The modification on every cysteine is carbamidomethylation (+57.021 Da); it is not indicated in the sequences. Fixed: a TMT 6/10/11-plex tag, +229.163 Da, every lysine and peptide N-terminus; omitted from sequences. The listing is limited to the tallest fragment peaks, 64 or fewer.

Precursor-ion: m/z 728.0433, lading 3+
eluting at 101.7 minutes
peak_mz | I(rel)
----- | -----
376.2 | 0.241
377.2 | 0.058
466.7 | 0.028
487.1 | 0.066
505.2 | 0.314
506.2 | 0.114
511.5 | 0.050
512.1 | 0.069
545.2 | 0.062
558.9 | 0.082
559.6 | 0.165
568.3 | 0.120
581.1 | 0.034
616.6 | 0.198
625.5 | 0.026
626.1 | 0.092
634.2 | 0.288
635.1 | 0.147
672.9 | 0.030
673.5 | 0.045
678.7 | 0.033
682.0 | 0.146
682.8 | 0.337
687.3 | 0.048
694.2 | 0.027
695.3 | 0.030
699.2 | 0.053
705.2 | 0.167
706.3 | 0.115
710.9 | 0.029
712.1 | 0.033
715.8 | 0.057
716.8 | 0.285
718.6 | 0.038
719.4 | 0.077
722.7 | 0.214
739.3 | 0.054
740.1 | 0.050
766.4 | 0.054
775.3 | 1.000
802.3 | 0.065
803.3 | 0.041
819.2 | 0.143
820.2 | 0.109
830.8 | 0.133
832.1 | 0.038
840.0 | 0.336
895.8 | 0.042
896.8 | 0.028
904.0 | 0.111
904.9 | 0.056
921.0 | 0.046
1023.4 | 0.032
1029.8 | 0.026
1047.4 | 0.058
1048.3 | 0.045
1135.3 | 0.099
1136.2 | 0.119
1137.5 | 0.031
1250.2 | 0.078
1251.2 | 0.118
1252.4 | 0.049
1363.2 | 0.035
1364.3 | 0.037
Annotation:
ion	m/z
y1	376.2
y1 M+1	377.2
y6(2+)	466.7
y2-18	487.1
y2	505.2
y2 M+1	506.2
b3	545.2
b9(2+)	568.3
b10-18(2+)	616.6
b10(2+)	626.1
y3	634.2
y3 M+1	635.1
b11(2+)	682.8
y4	705.2
b5	719.4
b12(2+)	739.3
b13(2+)	775.3
y5-17	802.3
y5-17 M+1	803.3
y5 or y13(2+)	819.2
b15(2+)	904.0
y7	1047.4
y7 M+1	1048.3
b9	1135.3
ID: DSLSSSDTLDLNAEEK
Posterior probability: 0.99
Lower-ranked matches: none
Monoisotopic mass: 2181.1054 Da; Precursor error: +1.2 ppm; Backbone bonds with an ion: 9 of 15; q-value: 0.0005; Protein match: [F-actin]-monooxygenase MICAL3 (Mical3, Q8CJ19); Stretches of unproven order: D1-L3, S6-L9

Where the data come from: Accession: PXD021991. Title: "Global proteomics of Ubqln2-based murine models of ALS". The study's record names Homo sapiens and Mus musculus. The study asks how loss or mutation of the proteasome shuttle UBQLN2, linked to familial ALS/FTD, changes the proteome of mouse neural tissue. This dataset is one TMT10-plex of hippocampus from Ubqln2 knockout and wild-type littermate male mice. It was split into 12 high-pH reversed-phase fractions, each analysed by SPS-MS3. Cleaved with trypsin. Ion dissociation was performed by CID. Expect fragment mass errors of up to 0.5 m/z.